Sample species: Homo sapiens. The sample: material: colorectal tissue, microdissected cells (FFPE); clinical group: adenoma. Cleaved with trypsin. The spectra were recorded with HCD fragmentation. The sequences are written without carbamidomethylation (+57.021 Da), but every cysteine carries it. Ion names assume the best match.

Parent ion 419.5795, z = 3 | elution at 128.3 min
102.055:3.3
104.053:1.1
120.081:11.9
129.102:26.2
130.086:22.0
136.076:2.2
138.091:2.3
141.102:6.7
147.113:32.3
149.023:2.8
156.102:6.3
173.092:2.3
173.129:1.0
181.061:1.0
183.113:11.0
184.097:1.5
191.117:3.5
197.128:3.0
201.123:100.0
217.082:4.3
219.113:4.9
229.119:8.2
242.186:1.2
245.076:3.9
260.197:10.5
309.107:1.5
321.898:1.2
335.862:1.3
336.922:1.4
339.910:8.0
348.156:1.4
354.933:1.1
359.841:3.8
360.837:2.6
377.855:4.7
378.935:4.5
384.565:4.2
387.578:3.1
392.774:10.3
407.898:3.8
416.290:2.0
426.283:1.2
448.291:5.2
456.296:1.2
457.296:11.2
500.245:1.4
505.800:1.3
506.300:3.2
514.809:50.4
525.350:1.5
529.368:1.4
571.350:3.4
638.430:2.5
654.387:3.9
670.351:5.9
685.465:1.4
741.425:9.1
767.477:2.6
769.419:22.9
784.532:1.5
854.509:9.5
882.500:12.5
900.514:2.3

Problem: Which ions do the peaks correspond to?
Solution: 147.11: y(1) | 260.20: y(2) | 416.29: y(4) | 529.37: y(5) | 685.47: y(6) | 784.53: y(7) | 392.77: y(7)++ | 457.30: y(8)++ | 514.81: y(9)++ | 571.35: y(10)++ | 229.12: b(2) | 129.10: y(1)-H2O | 130.09: y(1)-NH3 | 242.19: y(2)-H2O | 448.29: y(8)-H2O++ | 505.80: y(9)-H2O++ | 506.30: y(9)-NH3++ | 201.12: a(2) | 217.08: internal DE-CO | 245.08: internal DE | 426.28: internal VRIG | 500.25: internal DEVR | 102.06: imm E

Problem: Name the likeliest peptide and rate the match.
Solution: DLDEVRIGVLK
Confidence in the match: firm

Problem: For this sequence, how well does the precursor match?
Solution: That is an error of +2.4 ppm, since the calculated m/z is 419.5785.